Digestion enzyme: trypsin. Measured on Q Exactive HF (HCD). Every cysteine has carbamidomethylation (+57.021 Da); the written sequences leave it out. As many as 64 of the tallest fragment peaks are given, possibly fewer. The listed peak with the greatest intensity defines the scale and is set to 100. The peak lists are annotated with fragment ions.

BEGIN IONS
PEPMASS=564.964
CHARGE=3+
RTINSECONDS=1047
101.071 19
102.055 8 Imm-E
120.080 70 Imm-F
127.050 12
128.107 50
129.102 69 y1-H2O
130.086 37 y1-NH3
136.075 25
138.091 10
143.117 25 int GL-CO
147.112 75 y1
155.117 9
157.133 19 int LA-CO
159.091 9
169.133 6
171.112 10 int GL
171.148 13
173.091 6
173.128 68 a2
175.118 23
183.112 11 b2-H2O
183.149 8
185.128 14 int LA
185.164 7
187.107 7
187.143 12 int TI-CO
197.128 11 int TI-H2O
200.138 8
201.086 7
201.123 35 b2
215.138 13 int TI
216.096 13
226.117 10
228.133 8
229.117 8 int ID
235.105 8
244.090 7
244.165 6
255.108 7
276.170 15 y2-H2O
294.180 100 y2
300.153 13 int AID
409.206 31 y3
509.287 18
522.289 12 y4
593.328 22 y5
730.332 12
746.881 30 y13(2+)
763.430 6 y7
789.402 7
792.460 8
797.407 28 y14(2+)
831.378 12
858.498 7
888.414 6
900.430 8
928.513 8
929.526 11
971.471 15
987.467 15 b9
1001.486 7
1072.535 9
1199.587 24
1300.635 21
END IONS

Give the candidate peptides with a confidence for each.
VTTIRDEDGLAIDFK, probability 0.99

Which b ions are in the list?
b2 and b9.

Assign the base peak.
m/z 294.180 = y2; the last 2 residues (FK), charge 1+.

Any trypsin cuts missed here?
The missed-cleavage count is 1, with no cut after R5.

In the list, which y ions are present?
y1, y2, y3, y4, y5, y7, y13 and y14.